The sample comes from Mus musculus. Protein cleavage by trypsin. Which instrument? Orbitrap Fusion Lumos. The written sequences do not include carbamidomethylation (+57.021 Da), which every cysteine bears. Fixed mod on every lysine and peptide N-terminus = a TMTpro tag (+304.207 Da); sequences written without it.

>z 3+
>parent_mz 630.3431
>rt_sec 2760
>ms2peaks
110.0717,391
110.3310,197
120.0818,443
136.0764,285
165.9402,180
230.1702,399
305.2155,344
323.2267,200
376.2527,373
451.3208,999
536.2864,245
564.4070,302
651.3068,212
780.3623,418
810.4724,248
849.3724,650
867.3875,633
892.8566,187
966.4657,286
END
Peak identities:
- y1, 451.3208
- y2, 564.4070
- y4, 810.4724
- b1, 376.2527
- b2, 536.2864
- b3, 651.3068
- b4, 780.3623
- b5, 867.3875
- b6, 966.4657
- b5-18, 849.3724
- tag ion, 305.2155
Leading candidate: ACDESVLMDLK
How sure: 99%
Calculated monoisotopic mass: 1887.9931 Da | Intensity explained: 67% | Order not shown by the fragments: M8-D9